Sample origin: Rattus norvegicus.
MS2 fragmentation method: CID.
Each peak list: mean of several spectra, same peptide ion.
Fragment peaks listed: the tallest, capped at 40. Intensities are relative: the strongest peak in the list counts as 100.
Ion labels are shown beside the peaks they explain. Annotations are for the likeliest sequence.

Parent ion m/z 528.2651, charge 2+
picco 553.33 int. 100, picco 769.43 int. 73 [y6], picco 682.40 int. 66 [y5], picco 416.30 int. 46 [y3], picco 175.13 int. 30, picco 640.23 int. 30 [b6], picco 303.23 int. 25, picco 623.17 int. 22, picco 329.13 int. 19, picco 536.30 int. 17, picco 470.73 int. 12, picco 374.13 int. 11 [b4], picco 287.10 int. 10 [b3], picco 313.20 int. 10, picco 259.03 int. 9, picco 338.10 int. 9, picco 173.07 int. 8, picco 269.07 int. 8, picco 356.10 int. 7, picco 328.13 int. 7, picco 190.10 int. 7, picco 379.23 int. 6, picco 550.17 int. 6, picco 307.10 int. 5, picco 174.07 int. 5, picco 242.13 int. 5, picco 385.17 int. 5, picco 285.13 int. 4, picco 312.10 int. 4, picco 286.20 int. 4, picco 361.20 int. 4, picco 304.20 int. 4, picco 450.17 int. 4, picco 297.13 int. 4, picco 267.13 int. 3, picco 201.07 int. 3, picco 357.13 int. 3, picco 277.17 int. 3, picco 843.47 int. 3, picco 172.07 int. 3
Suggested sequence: DGNSEHLKR
Estimated confidence: fairly high
Mods: none; Backbone bonds with an ion: 3 of 8